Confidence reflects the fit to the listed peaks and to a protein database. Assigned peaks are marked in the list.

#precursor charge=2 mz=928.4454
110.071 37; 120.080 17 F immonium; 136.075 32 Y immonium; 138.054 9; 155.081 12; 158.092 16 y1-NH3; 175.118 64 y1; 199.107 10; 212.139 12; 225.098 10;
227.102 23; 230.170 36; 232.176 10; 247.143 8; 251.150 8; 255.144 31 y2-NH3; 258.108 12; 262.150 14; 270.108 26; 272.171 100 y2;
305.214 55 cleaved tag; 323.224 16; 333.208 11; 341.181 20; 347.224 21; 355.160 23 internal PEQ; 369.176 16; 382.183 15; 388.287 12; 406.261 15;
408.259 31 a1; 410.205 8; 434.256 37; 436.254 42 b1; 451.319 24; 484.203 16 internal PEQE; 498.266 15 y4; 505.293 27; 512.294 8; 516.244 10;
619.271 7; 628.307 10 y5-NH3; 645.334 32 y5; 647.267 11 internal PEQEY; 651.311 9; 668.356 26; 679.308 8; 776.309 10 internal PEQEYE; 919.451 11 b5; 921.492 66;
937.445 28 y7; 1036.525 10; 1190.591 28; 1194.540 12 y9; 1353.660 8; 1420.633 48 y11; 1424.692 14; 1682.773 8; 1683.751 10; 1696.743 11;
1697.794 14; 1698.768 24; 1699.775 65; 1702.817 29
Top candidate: (+304.21)-MPEQEYEFPEPR
Estimated confidence: confident, 99%
Chemical formula: C77[13C]7H123N17[15N]2O26S; Calculated monoisotopic mass: 1854.8783 Da; Precursor error: -1.1 ppm; Backbone bonds with an ion: 7 of 11; From protein: Anthrax toxin receptor 1 (Antxr1, Q9CZ52); Protein positions: 418-429; Taxon: Mus musculus

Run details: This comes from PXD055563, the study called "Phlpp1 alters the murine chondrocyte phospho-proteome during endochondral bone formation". Organism of origin: Mus musculus. Experimental condition: material: chondrocytes; extract: total protein (unenriched); fraction: 01. Enzyme used for proteolysis: trypsin. Spectrometer: Orbitrap Fusion Lumos.